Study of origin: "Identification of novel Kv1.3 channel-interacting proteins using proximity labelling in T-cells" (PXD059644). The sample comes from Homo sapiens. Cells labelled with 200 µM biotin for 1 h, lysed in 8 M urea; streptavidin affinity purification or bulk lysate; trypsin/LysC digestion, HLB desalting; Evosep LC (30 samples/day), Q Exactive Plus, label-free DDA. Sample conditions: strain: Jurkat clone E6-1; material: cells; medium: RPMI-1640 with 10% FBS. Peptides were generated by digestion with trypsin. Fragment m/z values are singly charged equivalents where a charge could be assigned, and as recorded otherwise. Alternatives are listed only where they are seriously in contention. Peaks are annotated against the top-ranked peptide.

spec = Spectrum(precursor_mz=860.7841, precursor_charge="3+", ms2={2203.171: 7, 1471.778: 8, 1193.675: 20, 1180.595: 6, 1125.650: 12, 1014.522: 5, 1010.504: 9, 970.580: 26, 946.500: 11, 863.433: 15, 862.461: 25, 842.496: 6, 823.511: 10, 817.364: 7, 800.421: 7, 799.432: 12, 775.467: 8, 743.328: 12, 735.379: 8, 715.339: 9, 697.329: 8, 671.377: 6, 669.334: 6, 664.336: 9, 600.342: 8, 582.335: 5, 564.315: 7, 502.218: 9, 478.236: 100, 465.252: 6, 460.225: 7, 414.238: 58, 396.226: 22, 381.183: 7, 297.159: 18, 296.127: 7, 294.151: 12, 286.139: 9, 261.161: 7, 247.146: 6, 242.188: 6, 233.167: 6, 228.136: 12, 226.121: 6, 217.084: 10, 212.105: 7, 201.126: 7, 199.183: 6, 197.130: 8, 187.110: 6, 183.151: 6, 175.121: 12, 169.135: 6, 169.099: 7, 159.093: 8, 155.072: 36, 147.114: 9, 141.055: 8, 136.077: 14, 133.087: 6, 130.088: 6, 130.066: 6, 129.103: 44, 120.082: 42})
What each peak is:
ion	m/z
y1 +K	147.114
y2 +M(ox)	294.151
y3 +S	381.183
y4 +P	478.236
y6 +SV	664.336
y7 +A	735.379
y9 +GA	863.433
y10 +F	1010.504
b2 +KI	242.188
b9	823.511
b10 +F	970.580
b15	1471.778
y1-H2O	129.103
y1-NH3	130.088
y4-CH4SO	414.238
y4-H2O	460.225
y6-CH4SO	600.342
y7-CH4SO	671.377
y9-CH4SO	799.432
y10-CH4SO	946.500
b4-NH3²⁺	197.130
b6-NH3²⁺	261.161
internal PAG	226.121
internal GAV	228.136
internal PAGA	297.159
internal PAGAV	396.226
immonium F	120.082
First choice: KIPAGAVSVFLGDTDVFGAASVPSM(ox)K [90%]
Modifications: oxidation on M25; Molecular formula: C116H186N28O36S; Calculated monoisotopic mass: 2579.3305 Da; Precursor mass error: -0.0 ppm; Explained intensity: 59%; Bond coverage: 12 of 25; Source protein: WASH complex subunit 2A (WASHC2A, Q641Q2); Location: 403-428